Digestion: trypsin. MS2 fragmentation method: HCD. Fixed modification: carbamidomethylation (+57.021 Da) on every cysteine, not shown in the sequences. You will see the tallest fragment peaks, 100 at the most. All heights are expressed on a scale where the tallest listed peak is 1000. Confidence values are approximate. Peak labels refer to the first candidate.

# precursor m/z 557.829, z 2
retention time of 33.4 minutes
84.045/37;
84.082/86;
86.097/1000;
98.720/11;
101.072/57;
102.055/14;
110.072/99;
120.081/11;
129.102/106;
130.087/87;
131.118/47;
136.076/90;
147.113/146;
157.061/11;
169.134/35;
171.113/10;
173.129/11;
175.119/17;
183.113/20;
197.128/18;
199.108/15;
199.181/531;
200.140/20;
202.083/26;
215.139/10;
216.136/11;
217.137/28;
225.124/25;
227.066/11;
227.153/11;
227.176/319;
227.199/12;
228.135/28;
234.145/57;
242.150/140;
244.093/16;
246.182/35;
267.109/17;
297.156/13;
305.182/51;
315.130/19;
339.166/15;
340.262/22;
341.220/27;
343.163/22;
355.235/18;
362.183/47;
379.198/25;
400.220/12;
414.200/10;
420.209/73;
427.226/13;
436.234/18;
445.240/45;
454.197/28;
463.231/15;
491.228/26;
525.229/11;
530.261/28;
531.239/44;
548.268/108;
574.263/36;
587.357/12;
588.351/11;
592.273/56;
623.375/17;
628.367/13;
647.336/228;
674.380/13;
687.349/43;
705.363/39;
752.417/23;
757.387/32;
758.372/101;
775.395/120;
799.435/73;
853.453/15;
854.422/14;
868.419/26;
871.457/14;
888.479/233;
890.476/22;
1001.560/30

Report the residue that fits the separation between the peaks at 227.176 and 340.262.
Between the peaks lies a gap of 113.086, matching leucine or isoleucine (L/I), for which the residue mass is 113.084.

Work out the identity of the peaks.
147.113 y1 +K | 234.145 y2 +S | 305.182 y3 +A | 420.209 y4 +D | 548.268 y5 +Q | 647.336 y6 +V | 775.395 y7 +Q | 888.479 y8 +L | 1001.560 y9 +L | 227.176 b2 +LL | 340.262 b3 +L | 129.102 y1-H2O | 130.087 y1-NH3 | 216.136 y2-H2O | 530.261 y5-H2O | 531.239 y5-NH3 | 757.387 y7-H2O | 758.372 y7-NH3 | 379.198 y7-H2O++ | 871.457 y8-NH3 | 436.234 y8-NH3++ | 199.181 a2 | 200.140 int(QV-CO) | 228.135 int(QV) | 242.150 int(LQ) | 244.093 int(QD) | 315.130 int(QDA) | 341.220 int(LQV) | 343.163 int(VQD) | 355.235 int(LLQ) | 414.200 int(VQDA) | 84.045 imm. Q-NH3 | 84.082 imm. K-NH3 | 86.097 imm. L/I | 101.072 imm. Q

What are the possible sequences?
  LLLQVQDASK - 99%